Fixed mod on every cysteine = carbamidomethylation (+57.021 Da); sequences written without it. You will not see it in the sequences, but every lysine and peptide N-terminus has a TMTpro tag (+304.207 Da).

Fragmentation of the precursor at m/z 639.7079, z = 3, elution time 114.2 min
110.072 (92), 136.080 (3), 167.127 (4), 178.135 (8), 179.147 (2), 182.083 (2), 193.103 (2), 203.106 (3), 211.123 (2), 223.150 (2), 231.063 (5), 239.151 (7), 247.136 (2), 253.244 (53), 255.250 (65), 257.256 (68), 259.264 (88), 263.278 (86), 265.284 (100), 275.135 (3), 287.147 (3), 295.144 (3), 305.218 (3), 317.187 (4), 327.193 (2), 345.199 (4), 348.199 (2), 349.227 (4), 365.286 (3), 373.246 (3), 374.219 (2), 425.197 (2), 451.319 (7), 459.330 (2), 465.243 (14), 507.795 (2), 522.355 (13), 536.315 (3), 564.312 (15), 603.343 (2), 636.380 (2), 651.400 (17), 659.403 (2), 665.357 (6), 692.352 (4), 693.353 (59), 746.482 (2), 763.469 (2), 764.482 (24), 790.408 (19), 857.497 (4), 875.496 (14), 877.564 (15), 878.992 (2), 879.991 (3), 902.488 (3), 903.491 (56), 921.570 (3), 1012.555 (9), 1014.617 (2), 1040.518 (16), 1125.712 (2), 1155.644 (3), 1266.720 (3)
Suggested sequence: CVEPLHILEAK
ID confidence: 0.99
Not ruled out: none found
Modified residues: only the fixed ones | Chemical formula: C74[13C]14H147N17[15N]4O23S | Calculated mass: 1916.1050 Da | Matched intensity: 37% | Bonds covered: 10 of 10 | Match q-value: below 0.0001 | Order not fixed by the main ion series: none
Fragment assignments:
110.072  Imm-H
451.319  y1
465.243  b1
522.355  y2
536.315  a2
564.312  b2
651.400  y3
665.357  a3
693.353  b3
764.482  y4
790.408  b4
875.496  a5
877.564  y5
903.491  b5
1014.617  y6
1266.720  b8

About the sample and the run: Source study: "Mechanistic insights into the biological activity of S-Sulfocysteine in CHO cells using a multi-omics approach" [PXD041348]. The sample material stems from Cricetulus griseus. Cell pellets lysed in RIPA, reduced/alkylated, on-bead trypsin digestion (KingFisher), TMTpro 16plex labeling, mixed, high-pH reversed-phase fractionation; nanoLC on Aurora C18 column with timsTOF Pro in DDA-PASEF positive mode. Recorded for this sample: run type: fraction series; strain: CHO-K1 GS; material: cells; extract: tryptic peptides, high pH reversed-phase fraction; fraction: fraction 3. Digest: trypsin. Instrument for these spectra: timsTOF Pro.